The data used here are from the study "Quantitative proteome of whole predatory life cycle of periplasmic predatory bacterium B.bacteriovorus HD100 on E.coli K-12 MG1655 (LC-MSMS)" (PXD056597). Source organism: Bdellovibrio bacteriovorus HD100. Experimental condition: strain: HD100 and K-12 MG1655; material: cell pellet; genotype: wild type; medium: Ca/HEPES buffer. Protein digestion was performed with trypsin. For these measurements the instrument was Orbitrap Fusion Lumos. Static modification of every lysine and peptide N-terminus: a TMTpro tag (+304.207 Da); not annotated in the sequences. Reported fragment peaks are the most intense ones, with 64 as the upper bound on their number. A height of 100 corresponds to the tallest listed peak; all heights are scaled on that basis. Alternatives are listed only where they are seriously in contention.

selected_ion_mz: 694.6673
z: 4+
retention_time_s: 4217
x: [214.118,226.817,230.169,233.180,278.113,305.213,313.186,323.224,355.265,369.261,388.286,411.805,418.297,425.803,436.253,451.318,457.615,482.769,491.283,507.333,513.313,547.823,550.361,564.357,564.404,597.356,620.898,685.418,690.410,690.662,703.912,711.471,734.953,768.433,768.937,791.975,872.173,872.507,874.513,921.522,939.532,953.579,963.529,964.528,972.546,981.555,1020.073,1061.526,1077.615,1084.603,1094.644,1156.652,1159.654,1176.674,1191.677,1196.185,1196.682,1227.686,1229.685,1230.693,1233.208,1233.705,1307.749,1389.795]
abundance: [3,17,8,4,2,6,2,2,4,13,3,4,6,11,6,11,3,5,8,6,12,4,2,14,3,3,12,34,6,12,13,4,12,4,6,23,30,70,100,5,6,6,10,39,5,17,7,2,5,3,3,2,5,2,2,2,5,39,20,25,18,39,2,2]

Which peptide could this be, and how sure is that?
KIYNLEVNVIPTNRPIQR
Estimated probability: 99%

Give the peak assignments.
513.313: y4
981.555: y8
491.283: y8++
1094.644: y9
547.823: y9++
597.356: y10++
1307.749: y11
703.912: y12++
768.433: y13++
963.529: y16++
1020.073: y17++
369.261: b1++
425.803: b2++
507.333: b3++
564.357: b4++
620.898: b5++
685.418: b6++
734.953: b7++
791.975: b8++
964.528: y8-NH3
482.769: y8-NH3++
1077.615: y9-NH3
1176.674: y10-NH3
1389.795: y12-NH3
690.410: p-NH3++++
313.186: int. VNV
305.213: cleaved tag
690.662: p-NH3++++ isotope
768.937: y13++ isotope

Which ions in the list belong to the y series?
y4, y8, y9, y10, y11, y12, y13, y16 and y17.